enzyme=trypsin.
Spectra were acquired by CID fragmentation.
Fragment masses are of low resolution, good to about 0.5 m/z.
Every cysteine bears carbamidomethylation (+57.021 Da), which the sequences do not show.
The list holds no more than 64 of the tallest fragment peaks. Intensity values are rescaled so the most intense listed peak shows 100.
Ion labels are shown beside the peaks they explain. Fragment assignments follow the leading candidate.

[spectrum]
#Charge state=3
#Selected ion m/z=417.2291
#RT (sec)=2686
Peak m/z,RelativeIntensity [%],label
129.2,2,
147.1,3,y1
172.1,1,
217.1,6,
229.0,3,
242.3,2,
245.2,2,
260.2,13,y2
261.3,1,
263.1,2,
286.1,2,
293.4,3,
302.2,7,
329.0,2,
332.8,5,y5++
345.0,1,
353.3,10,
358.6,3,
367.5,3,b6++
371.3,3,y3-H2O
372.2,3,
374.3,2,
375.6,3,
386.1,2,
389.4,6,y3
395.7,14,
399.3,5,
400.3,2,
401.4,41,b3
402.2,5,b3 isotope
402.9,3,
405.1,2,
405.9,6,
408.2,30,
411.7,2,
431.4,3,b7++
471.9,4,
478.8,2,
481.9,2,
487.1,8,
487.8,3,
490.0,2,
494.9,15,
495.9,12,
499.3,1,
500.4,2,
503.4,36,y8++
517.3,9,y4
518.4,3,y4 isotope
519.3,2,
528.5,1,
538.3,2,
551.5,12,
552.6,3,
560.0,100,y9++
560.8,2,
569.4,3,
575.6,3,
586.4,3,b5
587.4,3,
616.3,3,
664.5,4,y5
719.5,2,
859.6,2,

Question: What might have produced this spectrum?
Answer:
1. MLRANFQEIK | 99%

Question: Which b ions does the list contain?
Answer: b3, b5, b6 and b7.